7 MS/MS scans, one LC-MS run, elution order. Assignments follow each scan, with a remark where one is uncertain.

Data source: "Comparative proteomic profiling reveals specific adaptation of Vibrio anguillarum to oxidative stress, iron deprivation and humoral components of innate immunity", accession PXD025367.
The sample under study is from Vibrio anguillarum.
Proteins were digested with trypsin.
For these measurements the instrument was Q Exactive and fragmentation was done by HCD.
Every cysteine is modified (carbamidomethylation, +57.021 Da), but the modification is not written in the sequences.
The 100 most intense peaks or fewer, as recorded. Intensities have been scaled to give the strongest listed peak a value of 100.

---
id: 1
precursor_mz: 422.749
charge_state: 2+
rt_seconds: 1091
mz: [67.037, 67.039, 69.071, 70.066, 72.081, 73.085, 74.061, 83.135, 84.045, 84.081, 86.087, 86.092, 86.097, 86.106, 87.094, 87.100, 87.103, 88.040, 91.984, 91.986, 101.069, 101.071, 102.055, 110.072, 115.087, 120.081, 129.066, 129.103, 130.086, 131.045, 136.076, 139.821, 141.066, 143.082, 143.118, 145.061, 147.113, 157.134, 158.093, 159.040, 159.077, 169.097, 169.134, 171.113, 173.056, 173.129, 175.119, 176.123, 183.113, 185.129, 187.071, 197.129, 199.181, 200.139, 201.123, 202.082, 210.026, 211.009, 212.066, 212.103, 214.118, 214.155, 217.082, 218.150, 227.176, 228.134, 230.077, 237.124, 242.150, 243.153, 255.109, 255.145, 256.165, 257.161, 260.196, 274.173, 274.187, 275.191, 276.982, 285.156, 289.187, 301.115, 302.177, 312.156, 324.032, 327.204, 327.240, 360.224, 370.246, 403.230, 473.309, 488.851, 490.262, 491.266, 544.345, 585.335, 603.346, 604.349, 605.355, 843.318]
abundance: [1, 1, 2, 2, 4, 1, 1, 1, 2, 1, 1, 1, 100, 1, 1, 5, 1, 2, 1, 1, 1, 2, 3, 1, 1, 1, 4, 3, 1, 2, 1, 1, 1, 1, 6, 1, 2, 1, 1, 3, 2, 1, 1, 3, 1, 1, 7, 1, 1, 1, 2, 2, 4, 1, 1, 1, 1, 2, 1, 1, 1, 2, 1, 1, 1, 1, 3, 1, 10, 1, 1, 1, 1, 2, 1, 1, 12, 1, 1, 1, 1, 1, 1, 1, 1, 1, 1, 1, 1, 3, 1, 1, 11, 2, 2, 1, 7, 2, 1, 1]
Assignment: AGILSEVR
Probability: 0.90
Protein match: Small ribosomal subunit protein bS21 (rpsU, A0A191W1F8)
Annotation: 72.081 V immonium; 73.085 V immonium isotope; 84.045 E-H2O immonium; 86.097 L/I immonium; 87.100 L/I immonium isotope; 101.071 a2; 102.055 E immonium; 129.066 b2; 143.118 internal-GI-CO; 158.093 y1-NH3; 171.113 internal-GI; 173.129 internal-LS-CO; 175.119 y1; 176.123 y1 isotope; 183.113 internal-LS-H2O; 199.181 internal-IL-CO; 201.123 internal-LS; 214.155 a3; 217.082 internal-SE; 227.176 internal-IL; 237.124 y4-NH3 2+; 242.150 b3; 243.153 b3 isotope; 257.161 y2-NH3; 274.187 y2; 275.191 y2 isotope; 302.177 y5 2+; 403.230 y3; 490.262 y4; 491.266 y4 isotope; 585.335 y5-H2O; 603.346 y5; 604.349 y5 isotope; 605.355 y5 2nd isotope

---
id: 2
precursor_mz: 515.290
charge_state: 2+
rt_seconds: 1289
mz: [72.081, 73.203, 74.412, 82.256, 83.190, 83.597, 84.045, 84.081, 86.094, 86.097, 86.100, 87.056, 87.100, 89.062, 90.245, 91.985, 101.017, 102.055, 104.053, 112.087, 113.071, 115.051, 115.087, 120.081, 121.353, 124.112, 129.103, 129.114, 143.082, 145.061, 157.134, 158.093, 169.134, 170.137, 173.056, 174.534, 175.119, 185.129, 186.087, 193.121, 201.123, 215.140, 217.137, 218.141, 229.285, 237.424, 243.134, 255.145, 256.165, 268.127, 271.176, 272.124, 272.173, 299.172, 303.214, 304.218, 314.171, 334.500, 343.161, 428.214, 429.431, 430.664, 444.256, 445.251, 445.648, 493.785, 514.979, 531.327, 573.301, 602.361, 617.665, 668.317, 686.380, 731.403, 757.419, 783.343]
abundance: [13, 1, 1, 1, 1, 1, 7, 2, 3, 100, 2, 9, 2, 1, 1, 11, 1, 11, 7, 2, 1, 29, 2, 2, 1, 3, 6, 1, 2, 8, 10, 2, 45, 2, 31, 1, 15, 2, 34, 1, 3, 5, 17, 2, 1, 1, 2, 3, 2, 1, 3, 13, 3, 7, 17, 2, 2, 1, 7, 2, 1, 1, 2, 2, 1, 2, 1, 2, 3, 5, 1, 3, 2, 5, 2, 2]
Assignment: no reliable match

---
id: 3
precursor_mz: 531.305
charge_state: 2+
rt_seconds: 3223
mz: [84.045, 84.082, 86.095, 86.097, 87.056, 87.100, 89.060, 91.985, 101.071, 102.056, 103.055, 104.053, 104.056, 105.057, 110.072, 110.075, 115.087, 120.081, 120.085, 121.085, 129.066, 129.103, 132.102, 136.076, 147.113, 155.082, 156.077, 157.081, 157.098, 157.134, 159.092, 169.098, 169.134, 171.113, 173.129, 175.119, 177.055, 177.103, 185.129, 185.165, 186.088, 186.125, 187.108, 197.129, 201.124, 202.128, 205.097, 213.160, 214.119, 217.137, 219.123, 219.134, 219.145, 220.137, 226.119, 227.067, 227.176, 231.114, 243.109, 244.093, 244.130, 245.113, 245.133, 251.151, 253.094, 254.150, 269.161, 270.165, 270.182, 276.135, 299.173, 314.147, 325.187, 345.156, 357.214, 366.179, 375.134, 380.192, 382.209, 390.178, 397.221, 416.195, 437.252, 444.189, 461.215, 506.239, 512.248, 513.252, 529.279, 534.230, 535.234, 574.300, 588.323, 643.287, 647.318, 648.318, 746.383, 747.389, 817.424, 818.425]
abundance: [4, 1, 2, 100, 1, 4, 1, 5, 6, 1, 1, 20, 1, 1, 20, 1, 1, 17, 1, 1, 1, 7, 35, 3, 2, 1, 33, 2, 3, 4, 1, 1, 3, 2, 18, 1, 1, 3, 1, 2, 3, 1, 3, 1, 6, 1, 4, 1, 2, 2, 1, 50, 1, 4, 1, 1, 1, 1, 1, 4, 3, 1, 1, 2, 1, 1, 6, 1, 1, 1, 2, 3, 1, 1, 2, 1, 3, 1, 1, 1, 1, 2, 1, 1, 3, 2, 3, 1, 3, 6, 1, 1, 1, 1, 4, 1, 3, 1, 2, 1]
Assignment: no reliable match

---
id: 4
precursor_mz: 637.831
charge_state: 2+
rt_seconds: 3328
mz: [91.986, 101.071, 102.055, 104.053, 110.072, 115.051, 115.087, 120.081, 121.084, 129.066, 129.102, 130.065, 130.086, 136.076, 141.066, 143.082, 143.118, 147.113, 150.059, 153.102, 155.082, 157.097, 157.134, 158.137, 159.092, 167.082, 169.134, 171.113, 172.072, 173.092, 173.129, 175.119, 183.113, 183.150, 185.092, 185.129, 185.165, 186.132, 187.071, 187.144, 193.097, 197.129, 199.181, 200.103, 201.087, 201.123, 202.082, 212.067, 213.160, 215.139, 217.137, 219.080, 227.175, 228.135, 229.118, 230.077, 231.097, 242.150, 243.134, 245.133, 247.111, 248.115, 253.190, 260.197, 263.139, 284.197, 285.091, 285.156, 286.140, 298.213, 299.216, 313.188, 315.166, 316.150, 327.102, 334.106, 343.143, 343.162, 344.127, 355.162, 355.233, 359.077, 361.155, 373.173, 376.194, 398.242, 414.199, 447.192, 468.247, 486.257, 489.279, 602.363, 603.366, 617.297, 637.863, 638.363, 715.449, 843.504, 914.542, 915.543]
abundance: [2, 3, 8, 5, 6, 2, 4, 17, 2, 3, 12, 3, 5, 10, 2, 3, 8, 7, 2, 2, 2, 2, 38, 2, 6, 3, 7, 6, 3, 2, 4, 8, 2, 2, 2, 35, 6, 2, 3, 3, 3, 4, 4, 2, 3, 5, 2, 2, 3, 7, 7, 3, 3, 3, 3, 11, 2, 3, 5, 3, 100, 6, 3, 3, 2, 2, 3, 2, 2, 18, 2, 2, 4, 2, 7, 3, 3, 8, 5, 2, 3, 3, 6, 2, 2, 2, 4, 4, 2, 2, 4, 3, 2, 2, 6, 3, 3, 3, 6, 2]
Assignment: unidentified

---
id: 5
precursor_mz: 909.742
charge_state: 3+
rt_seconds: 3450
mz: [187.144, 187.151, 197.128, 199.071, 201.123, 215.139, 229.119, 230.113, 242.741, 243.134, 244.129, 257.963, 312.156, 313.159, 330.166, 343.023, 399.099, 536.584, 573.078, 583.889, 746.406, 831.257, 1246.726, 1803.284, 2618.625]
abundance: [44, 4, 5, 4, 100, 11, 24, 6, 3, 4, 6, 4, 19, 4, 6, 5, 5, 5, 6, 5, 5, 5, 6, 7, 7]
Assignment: no peptide assigned

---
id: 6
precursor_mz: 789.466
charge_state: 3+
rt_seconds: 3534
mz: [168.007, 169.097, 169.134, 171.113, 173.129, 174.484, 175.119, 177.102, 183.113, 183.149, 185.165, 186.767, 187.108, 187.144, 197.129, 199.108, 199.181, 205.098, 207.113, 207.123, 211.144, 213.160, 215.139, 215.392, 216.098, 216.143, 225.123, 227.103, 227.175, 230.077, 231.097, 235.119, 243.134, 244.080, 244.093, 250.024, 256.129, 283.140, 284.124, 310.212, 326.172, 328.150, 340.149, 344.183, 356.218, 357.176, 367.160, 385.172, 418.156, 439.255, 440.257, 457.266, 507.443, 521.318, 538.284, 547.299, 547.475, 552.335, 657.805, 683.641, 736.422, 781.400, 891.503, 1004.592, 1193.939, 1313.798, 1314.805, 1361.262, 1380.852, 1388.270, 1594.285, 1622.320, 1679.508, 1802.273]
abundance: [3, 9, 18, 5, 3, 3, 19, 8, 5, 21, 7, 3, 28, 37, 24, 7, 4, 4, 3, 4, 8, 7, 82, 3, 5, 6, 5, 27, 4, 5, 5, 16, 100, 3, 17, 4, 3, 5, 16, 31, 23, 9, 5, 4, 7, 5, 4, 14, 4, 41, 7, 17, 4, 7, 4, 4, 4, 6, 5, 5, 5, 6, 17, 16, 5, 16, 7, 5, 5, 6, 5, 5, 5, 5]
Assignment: IELTIVGPETPLVLGVVDAFRK
Probability: 0.90
Protein match: Phosphoribosylamine--glycine ligase (purD, A0ABR9Z9J2)
Annotation: 215.139 a2; 216.143 a2 isotope; 225.123 b2-H2O; 243.134 b2; 284.124 internal-GPE; 310.212 internal-PLV; 326.172 internal-ELT-H2O; 328.150 internal-PET; 344.183 internal-ELT; 356.218 b3; 385.172 internal-GPET; 439.255 b4-H2O; 440.257 b4-H2O isotope; 457.266 b4; 521.318 y4; 538.284 internal-PETPL; 552.335 y10 2+; 891.503 y8; 1004.592 y9; 1313.798 y12; 1314.805 y12 isotope

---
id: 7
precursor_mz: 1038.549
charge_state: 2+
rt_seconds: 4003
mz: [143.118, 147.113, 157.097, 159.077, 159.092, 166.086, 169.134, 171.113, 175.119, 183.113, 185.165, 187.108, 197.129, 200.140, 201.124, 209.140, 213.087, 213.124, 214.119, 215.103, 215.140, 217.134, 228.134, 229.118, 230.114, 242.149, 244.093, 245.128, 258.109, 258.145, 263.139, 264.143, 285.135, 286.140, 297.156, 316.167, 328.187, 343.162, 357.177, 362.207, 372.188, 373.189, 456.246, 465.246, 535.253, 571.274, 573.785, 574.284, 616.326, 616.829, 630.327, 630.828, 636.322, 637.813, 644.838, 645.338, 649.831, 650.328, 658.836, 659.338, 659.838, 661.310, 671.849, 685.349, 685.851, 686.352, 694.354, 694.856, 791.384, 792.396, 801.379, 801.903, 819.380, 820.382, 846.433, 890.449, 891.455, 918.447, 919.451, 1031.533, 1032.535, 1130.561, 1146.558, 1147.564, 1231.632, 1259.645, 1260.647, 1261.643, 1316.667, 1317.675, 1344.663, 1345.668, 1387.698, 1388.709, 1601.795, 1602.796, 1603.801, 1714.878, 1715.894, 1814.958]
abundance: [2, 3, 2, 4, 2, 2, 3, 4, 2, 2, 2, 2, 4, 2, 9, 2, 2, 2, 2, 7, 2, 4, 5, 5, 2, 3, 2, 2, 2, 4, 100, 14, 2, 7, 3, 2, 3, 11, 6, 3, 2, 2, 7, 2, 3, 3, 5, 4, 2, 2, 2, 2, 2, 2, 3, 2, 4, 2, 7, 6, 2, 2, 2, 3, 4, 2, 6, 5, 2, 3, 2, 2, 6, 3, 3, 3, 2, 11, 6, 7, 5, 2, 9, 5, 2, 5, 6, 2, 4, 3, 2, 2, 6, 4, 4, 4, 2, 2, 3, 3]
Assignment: unidentified